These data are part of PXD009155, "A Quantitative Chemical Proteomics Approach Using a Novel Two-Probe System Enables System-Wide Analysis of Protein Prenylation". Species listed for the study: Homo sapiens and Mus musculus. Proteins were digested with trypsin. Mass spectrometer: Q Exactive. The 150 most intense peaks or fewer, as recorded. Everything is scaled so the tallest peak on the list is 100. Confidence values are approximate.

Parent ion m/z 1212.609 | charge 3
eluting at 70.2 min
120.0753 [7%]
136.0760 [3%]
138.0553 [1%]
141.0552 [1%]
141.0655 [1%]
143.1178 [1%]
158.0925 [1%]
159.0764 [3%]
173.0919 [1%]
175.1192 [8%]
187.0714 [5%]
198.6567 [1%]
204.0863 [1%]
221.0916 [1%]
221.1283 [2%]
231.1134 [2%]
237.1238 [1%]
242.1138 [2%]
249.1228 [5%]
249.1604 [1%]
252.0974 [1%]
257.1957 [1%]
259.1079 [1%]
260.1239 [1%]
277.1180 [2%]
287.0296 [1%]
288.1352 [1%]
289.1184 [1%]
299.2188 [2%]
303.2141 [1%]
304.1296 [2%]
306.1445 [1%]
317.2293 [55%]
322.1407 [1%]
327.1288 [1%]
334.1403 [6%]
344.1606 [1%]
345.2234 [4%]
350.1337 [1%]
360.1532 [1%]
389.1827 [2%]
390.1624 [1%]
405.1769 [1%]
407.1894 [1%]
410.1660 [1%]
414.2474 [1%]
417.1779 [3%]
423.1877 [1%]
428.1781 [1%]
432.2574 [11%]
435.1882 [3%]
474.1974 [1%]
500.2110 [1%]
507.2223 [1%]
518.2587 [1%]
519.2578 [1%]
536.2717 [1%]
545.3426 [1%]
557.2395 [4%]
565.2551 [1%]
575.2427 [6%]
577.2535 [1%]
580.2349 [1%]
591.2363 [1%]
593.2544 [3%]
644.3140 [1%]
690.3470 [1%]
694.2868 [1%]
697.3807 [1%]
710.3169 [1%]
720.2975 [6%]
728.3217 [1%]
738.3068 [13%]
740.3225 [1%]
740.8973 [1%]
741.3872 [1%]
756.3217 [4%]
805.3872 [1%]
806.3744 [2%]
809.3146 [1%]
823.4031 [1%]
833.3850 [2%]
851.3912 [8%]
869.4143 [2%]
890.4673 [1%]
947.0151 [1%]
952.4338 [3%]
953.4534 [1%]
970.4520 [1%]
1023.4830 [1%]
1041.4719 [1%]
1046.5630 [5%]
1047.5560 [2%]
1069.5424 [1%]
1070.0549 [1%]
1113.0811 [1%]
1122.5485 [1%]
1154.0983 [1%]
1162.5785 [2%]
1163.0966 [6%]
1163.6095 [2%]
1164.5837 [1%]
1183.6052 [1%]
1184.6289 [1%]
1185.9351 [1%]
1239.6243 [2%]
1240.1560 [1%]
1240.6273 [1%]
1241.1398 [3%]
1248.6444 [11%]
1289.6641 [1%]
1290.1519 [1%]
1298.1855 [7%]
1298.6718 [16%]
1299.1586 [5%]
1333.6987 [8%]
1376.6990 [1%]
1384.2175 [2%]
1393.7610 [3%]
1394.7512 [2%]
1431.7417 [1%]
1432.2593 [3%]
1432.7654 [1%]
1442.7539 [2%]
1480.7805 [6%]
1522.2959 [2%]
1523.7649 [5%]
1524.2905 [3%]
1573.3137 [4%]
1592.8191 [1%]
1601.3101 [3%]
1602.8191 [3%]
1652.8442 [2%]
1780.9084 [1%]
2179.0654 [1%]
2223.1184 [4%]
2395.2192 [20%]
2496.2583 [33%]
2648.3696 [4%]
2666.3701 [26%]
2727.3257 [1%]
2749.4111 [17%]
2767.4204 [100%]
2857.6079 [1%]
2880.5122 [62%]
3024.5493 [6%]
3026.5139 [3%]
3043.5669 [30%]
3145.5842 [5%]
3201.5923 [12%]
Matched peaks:
| m/z | ion |
|---|---|
| 175.1192 | y1 |
| 303.2141 | y2 |
| 890.4673 | y15++ |
| 947.0151 | y16++ |
| 2223.1184 | y19 |
| 1162.5785 | y20++ |
| 2395.2192 | y21 |
| 2496.2583 | y22 |
| 1248.6444 | y22++ |
| 1298.1855 | y23++ |
| 2666.3701 | y24 |
| 1333.6987 | y24++ |
| 2767.4204 | y25 |
| 1384.2175 | y25++ |
| 2880.5122 | y26 |
| 3043.5669 | y27 |
| 1522.2959 | y27++ |
| 3201.5923 | y29 |
| 1601.3101 | y29++ |
| 187.0714 | b2 |
| 334.1403 | b3 |
| 435.1882 | b4 |
| 593.2544 | b6 |
| 756.3217 | b7 |
| 869.4143 | b8 |
| 970.4520 | b9 |
| 1041.4719 | b10 |
| 158.0925 | y1-NH3 |
| 1154.0983 | y20-NH3++ |
| 1239.6243 | y22-H2O++ |
| 1289.6641 | y23-NH3++ |
| 2648.3696 | y24-H2O |
| 2749.4111 | y25-H2O |
| 1431.7417 | y26-H2O++ |
| 1432.2593 | y26-NH3++ |
| 3026.5139 | y27-NH3 |
| 1592.8191 | y29-NH3++ |
| 1780.9084 | y32-H2O++ |
| 417.1779 | b4-H2O |
| 474.1974 | b5-H2O |
| 575.2427 | b6-H2O |
| 738.3068 | b7-H2O |
| 851.3912 | b8-H2O |
| 952.4338 | b9-H2O |
| 1023.4830 | b10-H2O |
| 1122.5485 | b11-H2O |
| 159.0764 | a2 |
| 306.1445 | a3 |
| 407.1894 | a4 |
| 728.3217 | a7 |
| 173.0919 | internal TA |
| 221.1283 | internal FT-CO |
| 231.1134 | internal FT-H2O |
| 242.1138 | internal TGT-H2O |
| 249.1228 | internal FT |
| 259.1079 | internal EF-H2O |
| 260.1239 | internal TGT |
| 277.1180 | internal EF |
| 304.1296 | internal GTY-H2O |
| 322.1407 | internal GTY |
| 423.1877 | internal TGTY |
| 136.0760 | Imm-Y |
| 1432.7654 | y26-NH3++ M+1 |
Potential peptides:
1. GEFTGTYITAVTATSNEIKESPLH[Carbamidomethyl]GTQNTINKR (very low)
2. GEFTGTYITAVTATSNEIKESPLHGTQNTINK[Carbamidomethyl]R (very low)
3. GEFTGTYITAVTATSNEIK[Carbamidomethyl]ESPLHGTQNTINKR (very low)
These differ only in where the modification sits.